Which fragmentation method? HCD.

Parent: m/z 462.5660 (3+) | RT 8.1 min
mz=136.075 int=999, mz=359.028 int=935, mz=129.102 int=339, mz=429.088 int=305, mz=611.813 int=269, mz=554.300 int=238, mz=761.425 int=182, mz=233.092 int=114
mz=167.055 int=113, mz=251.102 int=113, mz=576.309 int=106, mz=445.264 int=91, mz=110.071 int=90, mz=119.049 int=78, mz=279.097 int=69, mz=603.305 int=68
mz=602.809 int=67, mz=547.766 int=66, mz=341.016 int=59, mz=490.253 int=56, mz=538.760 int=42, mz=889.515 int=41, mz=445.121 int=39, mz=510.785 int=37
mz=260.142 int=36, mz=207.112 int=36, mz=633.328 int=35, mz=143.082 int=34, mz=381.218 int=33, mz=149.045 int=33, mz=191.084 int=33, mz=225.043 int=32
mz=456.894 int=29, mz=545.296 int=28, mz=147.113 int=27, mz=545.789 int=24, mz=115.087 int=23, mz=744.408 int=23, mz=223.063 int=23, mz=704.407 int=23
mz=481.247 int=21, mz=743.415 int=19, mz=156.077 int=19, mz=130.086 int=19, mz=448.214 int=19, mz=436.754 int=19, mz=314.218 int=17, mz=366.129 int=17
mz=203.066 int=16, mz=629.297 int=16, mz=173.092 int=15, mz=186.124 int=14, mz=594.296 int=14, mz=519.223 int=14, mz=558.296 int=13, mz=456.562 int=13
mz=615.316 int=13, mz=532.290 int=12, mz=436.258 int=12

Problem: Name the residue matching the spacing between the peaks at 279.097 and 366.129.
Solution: The spacing of 87.032 matches serine (S), whose residue mass is 87.032.

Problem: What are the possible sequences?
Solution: YDSMKGKGTRDK
How sure: confident
Other candidates: nothing close

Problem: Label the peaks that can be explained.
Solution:
m/z 136.075: Imm-Y
m/z 129.102: y1-H2O
m/z 611.813: y11²⁺
m/z 554.300: y10²⁺
m/z 761.425: y7
m/z 251.102: a2
m/z 576.309: y5
m/z 445.264: y8²⁺
m/z 279.097: b2
m/z 603.305: y11-NH3²⁺
m/z 602.809: y11-H2O²⁺
m/z 889.515: y8
m/z 510.785: y9²⁺
m/z 260.142: MK internal
m/z 381.218: y7²⁺
m/z 456.894: precursor-NH3³⁺
m/z 545.296: y10-H2O²⁺
m/z 147.113: y1
m/z 545.789: y10-NH3²⁺
m/z 704.407: y6
m/z 743.415: y7-H2O
m/z 130.086: y1-NH3
m/z 436.754: y8-NH3²⁺
m/z 314.218: KGK internal
m/z 366.129: b3
m/z 203.066: DS internal
m/z 186.124: KG internal
m/z 558.296: y5-H2O
m/z 456.562: precursor-H2O³⁺
m/z 436.258: y8-H2O²⁺

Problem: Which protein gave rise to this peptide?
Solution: Annexin A2 (ANXA2, P07355), residues 275 to 286; it is shared, with other genes numbering 1.